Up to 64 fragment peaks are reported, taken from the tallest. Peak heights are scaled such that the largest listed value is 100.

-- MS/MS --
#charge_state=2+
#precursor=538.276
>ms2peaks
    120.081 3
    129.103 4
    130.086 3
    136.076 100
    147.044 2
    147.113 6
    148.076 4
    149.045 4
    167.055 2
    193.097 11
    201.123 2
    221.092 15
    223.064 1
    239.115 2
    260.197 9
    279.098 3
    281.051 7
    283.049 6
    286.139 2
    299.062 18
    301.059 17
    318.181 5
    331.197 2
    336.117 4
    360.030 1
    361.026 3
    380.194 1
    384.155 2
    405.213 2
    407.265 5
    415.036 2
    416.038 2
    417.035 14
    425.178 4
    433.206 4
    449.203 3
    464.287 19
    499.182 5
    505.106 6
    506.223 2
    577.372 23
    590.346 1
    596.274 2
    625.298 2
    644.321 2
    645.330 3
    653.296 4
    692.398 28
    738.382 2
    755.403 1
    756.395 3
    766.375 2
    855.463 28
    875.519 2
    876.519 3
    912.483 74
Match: YGYDIGFLK (high)
Modifications: none | Elemental formula: C53H74N10O14 | Monoisotopic mass: 1074.5386 Da | Share of listed intensity explained: 73% | Source protein: Tetratricopeptide repeat protein 37 (LOC113507019, A0A7E5WZQ4) | Neutral mass: 1074.537 Da
Annotation:
mz,ion
120.081,Imm-F
129.103,y1-H2O
130.086,y1-NH3
136.076,Imm-Y
147.113,y1
193.097,a2
221.092,b2
260.197,y2
279.098,YD internal
286.139,DIG internal
318.181,IGF internal
336.117,GYD internal
384.155,b3
407.265,y3
433.206,DIGF internal
449.203,GYDI internal
464.287,y4
499.182,b4
577.372,y5
692.398,y6
855.463,y7
912.483,y8

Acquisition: Species listed for the study: Spodoptera frugiperda and Trichoplusia ni. The sample: strain: High Five; material: cells; extract: tryptic peptides, high pH reversed-phase prefractionated; method: MaxQuant Andromeda peak list, HCD FTMS. Protease used: trypsin. Fragment m/z values are singly charged equivalents where a charge could be assigned, and as recorded otherwise.